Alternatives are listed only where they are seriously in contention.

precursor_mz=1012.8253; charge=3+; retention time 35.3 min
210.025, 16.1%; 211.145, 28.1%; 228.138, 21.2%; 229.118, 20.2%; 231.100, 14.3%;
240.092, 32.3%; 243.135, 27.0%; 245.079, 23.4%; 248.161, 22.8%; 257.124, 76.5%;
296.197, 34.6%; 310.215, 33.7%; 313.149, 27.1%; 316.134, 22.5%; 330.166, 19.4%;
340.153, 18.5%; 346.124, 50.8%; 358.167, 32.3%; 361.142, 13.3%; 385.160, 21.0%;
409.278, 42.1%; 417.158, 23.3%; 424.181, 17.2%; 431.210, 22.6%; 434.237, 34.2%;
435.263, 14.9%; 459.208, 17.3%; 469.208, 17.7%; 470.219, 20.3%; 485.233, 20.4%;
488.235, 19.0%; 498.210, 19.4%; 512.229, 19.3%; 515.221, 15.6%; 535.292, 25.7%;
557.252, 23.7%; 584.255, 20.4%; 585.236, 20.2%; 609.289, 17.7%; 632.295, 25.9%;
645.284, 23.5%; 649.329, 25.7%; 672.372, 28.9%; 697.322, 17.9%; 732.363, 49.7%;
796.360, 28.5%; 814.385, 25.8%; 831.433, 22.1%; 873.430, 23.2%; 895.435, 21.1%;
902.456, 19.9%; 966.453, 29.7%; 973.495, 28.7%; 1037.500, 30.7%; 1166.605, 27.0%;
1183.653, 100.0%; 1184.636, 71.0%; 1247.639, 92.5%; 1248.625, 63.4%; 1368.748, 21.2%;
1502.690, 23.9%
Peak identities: 1247.639 is y11; 257.124 is b3; 346.124 is internal TED; 732.363 is y6-64; 434.237 is y3; 358.167 is b4; 1037.500 is y9; 966.453 is y8; 796.360 is y6; 632.295 is y5-17; 535.292 is y4; 649.329 is y5; 417.158 is internal ATED; 248.161 is y2; 831.433 is y7-64; 1368.748 is y13-64; 895.435 is y7; 330.166 is internal ESL; 697.322 is b7-18; 469.208 is b5-18; 459.208 is internal TEDL
Potential peptides: {"NAATEDLWESLESASGKPIAAVM(ox)NTWTK": "90%"}
PTMs: oxidation on M23; Precursor mass error: -0.2 ppm; Bond coverage: 11 of 27; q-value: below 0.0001; From protein: Puromycin-sensitive aminopeptidase (Npepps, Q11011); Organism: Mus musculus; Measured neutral mass: 3035.454 Da

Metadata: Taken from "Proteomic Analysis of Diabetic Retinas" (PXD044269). Sample source (organism): Mus musculus. The sample: strain: C57BL/6J; material: retina; extract: global proteome (no glycan enrichment). The enzyme used for digestion was trypsin. Source instrument: LTQ Orbitrap Velos.